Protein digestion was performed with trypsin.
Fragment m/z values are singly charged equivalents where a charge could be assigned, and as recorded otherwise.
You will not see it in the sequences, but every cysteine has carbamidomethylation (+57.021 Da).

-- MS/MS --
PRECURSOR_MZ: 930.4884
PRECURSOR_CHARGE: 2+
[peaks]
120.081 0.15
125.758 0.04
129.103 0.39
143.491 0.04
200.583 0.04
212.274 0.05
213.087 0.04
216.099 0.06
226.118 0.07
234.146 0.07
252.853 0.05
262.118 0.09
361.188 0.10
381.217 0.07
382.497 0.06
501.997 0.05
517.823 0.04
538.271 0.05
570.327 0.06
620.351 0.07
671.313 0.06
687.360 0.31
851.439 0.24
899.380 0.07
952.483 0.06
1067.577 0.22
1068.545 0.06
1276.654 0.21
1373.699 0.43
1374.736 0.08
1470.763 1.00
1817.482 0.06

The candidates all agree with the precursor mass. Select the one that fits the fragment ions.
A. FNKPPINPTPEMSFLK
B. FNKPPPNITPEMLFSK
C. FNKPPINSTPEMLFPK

B. Count of matched b and y ions: 7 for A, 9 for B and 5 for C.

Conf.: 99%
Ions assigned: imm. F = 120.081; y1-H2O = 129.103; y2 = 234.146; b2 = 262.118; y3 = 381.217; y12²⁺ = 687.360; y7 = 851.439; y8 = 952.483; y11 = 1276.654; y12 = 1373.699; y13 = 1470.763